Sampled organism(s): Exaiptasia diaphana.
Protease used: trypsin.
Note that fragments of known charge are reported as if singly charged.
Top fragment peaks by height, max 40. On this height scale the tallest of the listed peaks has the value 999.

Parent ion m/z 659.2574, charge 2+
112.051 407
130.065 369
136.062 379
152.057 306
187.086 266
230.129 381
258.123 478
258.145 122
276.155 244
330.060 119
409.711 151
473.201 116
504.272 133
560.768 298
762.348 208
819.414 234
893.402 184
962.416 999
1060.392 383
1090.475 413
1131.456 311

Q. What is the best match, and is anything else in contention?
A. AWS[Phospho]MEELDEK (near certain, 99%)

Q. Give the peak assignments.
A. a2 (230.129), b2 (258.123), y2-H2O (258.145), y2 (276.155), y4 (504.272), y6 (762.348), y7 (893.402), y8-H3PO4 (962.416), y8 (1060.392)

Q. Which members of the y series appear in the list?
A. y2, y4, y6, y7 and y8.